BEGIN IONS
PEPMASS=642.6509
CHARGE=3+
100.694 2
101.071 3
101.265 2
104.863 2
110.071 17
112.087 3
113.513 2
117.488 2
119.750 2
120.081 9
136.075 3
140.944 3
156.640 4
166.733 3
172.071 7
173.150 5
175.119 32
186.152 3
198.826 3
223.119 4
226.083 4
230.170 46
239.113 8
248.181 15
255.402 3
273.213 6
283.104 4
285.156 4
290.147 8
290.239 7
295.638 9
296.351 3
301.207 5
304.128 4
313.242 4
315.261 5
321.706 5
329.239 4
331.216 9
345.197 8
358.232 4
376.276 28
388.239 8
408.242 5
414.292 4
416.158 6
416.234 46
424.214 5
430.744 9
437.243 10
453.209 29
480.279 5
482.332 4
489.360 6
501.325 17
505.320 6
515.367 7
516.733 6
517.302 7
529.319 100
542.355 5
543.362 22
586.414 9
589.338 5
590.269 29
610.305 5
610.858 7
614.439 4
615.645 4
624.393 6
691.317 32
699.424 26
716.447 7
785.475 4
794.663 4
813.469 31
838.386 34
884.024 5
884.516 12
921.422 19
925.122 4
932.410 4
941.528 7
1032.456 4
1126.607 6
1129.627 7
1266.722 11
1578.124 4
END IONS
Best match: (tmt)-DAILGNQM(ox)FTHYDR
How sure: 99%
PTMs: a TMT 6/10/11-plex tag on the N-terminus and oxidation on M8; Precursor error: +0.2 ppm; Explained intensity: 61%; Bonds covered: 12 of 13; Observed mass: 1924.931 Da; Residues the ladder does not order: L4-G5
Fragment assignments: imm Q = 101.071 | imm H = 110.071 | imm R-NH3 = 112.087 | imm F = 120.081 | imm Y = 136.075 | internal GN = 172.071 | y1 = 175.119 | intact tag = 230.170 | internal TH = 239.113 | internal LGN = 285.156 | y2 = 290.147 | y4 2+ = 295.638 | b1 = 345.197 | a2 = 388.239 | internal HYD = 416.158 | b2 = 416.234 | y3 = 453.209 | a3 = 501.325 | b3 = 529.319 | y4 = 590.269 | b4-H2O = 624.393 | y5 = 691.317 | b5 = 699.424 | a6 = 785.475 | b6 = 813.469 | y6 = 838.386 | y7-CH4SO = 921.422 | b7 = 941.528

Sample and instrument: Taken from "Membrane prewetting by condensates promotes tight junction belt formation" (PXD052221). Organism(s): Canis lupus familiaris. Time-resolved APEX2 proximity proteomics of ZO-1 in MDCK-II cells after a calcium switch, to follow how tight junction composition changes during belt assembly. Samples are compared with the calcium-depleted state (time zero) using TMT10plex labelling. Recorded for this sample: strain: MDCK-II. The sample was digested using trypsin. Instrument of acquisition: Orbitrap Fusion Lumos.